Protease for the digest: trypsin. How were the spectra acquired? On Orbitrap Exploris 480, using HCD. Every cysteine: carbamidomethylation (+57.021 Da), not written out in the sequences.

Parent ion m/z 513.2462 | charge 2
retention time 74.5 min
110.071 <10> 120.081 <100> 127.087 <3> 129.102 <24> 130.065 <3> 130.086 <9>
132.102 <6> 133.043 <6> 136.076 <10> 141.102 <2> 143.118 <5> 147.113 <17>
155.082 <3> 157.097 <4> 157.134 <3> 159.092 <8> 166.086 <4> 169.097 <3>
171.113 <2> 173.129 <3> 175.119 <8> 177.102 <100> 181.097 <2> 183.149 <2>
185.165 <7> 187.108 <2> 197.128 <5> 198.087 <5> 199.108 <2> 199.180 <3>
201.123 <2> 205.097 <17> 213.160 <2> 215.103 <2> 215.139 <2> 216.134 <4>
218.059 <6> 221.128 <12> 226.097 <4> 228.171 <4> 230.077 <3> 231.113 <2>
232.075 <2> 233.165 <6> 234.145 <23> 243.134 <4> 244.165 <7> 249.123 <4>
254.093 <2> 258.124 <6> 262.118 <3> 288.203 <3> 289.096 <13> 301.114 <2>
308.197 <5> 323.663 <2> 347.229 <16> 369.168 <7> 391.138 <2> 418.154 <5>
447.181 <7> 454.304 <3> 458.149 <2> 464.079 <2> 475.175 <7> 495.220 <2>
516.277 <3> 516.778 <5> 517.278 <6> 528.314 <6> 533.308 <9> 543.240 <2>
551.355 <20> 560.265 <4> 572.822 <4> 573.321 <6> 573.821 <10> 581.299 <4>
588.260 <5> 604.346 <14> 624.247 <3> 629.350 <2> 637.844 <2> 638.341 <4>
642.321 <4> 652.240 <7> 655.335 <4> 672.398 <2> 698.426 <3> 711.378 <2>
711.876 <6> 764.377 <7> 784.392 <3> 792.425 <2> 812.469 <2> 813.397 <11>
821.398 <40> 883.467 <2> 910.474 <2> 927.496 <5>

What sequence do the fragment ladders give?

The precursor, m/z 513.2462 with charge state 2+, has neutral mass 1024.478 Da.

y series | from C-terminus | start H2O + H+ (19.018):
y1 147.113: +128.095 = K
y2 234.145: +87.032 = S
y3 347.229: +113.084 = L/I
y4 533.308: +186.079 = W
y5 604.346: +71.038 = A
y6 764.377: +160.031 = C(+57.02)
y7 821.398: +57.021 = G
Beyond the last y ion, up to the whole peptide (MH+): 204.09 = perhaps F + G (order unknown)

The b series goes from the N-terminus, and its starting value is a proton (1.007):
b2 205.097: +204.090 = perhaps F + G (order unknown)
b3 262.118: +57.021 = G

So far the sequence reads <204.090>GCAWLSK, with masses in place of the unread parts. Any L could be I.

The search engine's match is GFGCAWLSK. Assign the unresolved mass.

- GF: calculated 204.090, observed 204.090
Peptide mass: 1024.480 Da (calculated).

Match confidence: 0.99
Annotated peaks: 120.08 immonium F, 177.10 a2+, 821.40 y7+, 129.10 y1-H2O+, 234.15 y2+, 205.10 b2+, 147.11 y1+, 347.23 y3+, 604.35 y5+, 289.10 int(GCA), 130.09 y1-NH3+, 533.31 y4+, 159.09 immonium W, 475.18 b5-H2O+, 764.38 y6+, 258.12 int(AW), 218.06 int(GC), 133.04 immonium C(cam), 418.15 int(CAW), 216.13 y2-H2O+, 173.13 int(LS-CO), 262.12 b3+, 516.28 y4-NH3+, 201.12 int(LS), 232.08 int(CA)